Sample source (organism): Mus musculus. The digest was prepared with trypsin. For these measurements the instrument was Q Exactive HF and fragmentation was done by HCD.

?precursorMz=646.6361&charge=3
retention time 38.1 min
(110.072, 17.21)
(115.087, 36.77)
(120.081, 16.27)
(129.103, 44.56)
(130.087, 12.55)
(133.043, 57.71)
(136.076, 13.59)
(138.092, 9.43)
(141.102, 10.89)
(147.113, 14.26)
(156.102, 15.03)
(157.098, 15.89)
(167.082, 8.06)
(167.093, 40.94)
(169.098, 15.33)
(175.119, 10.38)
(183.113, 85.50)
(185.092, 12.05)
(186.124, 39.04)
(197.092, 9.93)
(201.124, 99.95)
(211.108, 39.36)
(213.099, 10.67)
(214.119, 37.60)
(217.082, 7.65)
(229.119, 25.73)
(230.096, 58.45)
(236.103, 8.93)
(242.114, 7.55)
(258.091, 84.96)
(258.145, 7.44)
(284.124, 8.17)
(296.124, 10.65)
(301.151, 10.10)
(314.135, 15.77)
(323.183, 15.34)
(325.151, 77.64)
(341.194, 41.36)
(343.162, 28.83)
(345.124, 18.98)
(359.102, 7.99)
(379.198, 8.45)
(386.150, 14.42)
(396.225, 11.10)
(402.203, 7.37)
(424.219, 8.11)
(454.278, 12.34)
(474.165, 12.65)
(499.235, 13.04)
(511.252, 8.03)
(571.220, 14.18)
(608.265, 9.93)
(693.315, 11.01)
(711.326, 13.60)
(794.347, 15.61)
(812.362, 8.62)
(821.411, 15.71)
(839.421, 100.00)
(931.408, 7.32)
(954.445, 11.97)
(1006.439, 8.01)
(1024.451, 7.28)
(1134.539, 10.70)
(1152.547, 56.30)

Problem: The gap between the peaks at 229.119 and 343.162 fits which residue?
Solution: Spacing 114.043 -> asparagine (N), residue mass 114.043.

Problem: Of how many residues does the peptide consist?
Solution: Length: 16 residues.

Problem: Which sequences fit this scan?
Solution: EVNVSPC(cam)PTDPC(cam)QLH(cam)K (prob. 0.90)

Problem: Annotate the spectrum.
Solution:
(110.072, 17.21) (imm H)
(115.087, 36.77) (n/a)
(120.081, 16.27) (n/a)
(129.103, 44.56) (y1-H2O+)
(130.087, 12.55) (y1-NH3+)
(133.043, 57.71) (imm C(cam))
(136.076, 13.59) (n/a)
(138.092, 9.43) (n/a)
(141.102, 10.89) (n/a)
(147.113, 14.26) (y1+)
(156.102, 15.03) (n/a)
(157.098, 15.89) (n/a)
(167.082, 8.06) (n/a)
(167.093, 40.94) (n/a)
(169.098, 15.33) (n/a)
(175.119, 10.38) (n/a)
(183.113, 85.50) (n/a)
(185.092, 12.05) (n/a)
(186.124, 39.04) (n/a)
(197.092, 9.93) (n/a)
(201.124, 99.95) (a2+)
(211.108, 39.36) (b2-H2O+)
(213.099, 10.67) (n/a)
(214.119, 37.60) (n/a)
(217.082, 7.65) (n/a)
(229.119, 25.73) (b2+)
(230.096, 58.45) (n/a)
(236.103, 8.93) (n/a)
(242.114, 7.55) (n/a)
(258.091, 84.96) (n/a)
(258.145, 7.44) (n/a)
(284.124, 8.17) (n/a)
(296.124, 10.65) (internal-PTD-H2O)
(301.151, 10.10) (internal-NVS)
(314.135, 15.77) (internal-PTD)
(323.183, 15.34) (y2-H2O+)
(325.151, 77.64) (b3-H2O+)
(341.194, 41.36) (y2+)
(343.162, 28.83) (b3+)
(345.124, 18.98) (internal-SPC(cam))
(359.102, 7.99) (n/a)
(379.198, 8.45) (n/a)
(386.150, 14.42) (internal-PC(cam)Q)
(396.225, 11.10) (n/a)
(402.203, 7.37) (n/a)
(424.219, 8.11) (b4-H2O+)
(454.278, 12.34) (y3+)
(474.165, 12.65) (internal-C(cam)PTD)
(499.235, 13.04) (internal-PC(cam)QL)
(511.252, 8.03) (b5-H2O+)
(571.220, 14.18) (internal-PC(cam)PTD)
(608.265, 9.93) (n/a)
(693.315, 11.01) (internal-PC(cam)QLH(cam))
(711.326, 13.60) (n/a)
(794.347, 15.61) (n/a)
(812.362, 8.62) (n/a)
(821.411, 15.71) (n/a)
(839.421, 100.00) (y6+)
(931.408, 7.32) (n/a)
(954.445, 11.97) (y7+)
(1006.439, 8.01) (n/a)
(1024.451, 7.28) (n/a)
(1134.539, 10.70) (y9-H2O+)
(1152.547, 56.30) (y9+)

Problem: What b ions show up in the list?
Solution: b2 and b3.